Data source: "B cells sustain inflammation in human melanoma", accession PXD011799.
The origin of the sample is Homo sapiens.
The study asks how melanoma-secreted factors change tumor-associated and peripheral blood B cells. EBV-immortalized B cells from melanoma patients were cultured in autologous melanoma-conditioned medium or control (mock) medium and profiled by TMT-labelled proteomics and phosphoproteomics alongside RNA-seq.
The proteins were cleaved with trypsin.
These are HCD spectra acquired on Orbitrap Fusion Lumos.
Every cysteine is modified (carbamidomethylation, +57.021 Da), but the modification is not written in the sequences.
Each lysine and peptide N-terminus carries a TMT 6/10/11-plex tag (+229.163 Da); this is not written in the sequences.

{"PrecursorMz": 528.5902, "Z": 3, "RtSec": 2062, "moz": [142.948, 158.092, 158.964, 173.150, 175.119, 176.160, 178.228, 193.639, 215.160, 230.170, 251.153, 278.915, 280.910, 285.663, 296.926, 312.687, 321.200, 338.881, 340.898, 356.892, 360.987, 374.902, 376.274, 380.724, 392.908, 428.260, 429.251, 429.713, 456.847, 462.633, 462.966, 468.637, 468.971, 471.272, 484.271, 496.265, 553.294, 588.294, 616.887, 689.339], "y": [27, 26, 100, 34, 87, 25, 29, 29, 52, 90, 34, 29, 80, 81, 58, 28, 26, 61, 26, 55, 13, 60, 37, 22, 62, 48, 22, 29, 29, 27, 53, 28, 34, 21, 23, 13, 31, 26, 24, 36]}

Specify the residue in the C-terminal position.
Residue: arginine (R).

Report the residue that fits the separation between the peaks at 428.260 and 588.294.
It works out to 160.034, which fits cysteine (C) with carbamidomethylation (residue mass 160.031).

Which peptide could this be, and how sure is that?
RDS(+79.97)VQTCGPVR
Confidence: secure
Next best: n/a

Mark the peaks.
158.092: y1-NH3, 175.119: y1, 193.639: b1²⁺, 230.170: intact tag, 251.153: b2²⁺, 285.663: b3-H3PO4²⁺, 428.260: y4, 484.271: b2-NH3, 588.294: y5, 689.339: y6

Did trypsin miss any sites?
Total missed: 1 (after R1).

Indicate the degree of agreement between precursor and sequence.
The m/z should be 528.5903 in theory, so the error is -0.1 ppm.

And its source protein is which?
Tumor necrosis factor receptor superfamily member 19 (TNFRSF19, Q9NS68), residues 239 to 249.